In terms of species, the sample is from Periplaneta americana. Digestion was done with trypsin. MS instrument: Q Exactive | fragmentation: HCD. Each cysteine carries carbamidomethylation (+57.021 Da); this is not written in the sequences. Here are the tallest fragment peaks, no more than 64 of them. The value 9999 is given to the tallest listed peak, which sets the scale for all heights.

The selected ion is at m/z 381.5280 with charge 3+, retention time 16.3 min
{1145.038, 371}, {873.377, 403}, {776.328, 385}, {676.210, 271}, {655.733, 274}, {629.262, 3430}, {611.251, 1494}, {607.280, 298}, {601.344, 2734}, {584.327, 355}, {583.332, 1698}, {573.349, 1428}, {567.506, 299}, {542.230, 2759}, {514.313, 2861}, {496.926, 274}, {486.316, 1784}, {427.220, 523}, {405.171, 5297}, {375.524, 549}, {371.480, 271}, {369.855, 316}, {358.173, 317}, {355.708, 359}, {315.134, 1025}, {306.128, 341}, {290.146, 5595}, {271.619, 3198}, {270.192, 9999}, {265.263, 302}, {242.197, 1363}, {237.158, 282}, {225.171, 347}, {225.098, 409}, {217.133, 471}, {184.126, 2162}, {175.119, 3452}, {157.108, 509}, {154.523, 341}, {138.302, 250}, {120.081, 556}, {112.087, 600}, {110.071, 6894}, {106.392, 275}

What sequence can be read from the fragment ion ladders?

In neutral form, the 3+ precursor at m/z 381.5280 has a mass of 1141.562 Da.

Reading from the C-terminal end, the y series starts at water plus a proton (19.018):
y1 175.119: +156.101 = R
y2 290.146: +115.027 = D
y3 405.171: +115.025 = D
y4 542.230: +137.059 = H
y5 629.262: +87.032 = S
y6 776.328: +147.066 = F
y7 873.377: +97.049 = P
Delta (MH+ - last y): 269.19 = a gap that fits L/I + R (order open)

b fragments, read from the N-terminus, starting with one proton (1.007):
b2 270.192: +269.185 = a gap that fits L/I + R (order open)
b4 514.313: +244.121 = a gap that fits F + P, or L/I + M (order open)
b5 601.344: +87.031 = S

The steps fix (269.185 Da)PFSHDDR, where a mass stands for residues that they leave open.

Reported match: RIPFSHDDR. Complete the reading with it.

- RI: calculated 269.185, observed 269.185
Peptide mass: 1141.563 Da (calculated).

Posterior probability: 0.99
Identified fragments:
270.192,b2
110.071,Imm-H
290.146,y2
405.171,y3
175.119,y1
629.262,y5
271.619,y4^2
514.313,b4
542.230,y4
601.344,b5
184.126,b3^2
486.316,a4
583.332,b5-H2O
611.251,y5-H2O
573.349,a5
242.197,a2
315.134,y5^2
112.087,Imm-R-NH3
120.081,Imm-F
375.524,precursor-H2O^3
427.220,b7^2
157.108,y1-H2O
225.098,internal-SH
873.377,y7
776.328,y6
306.128,y5-H2O^2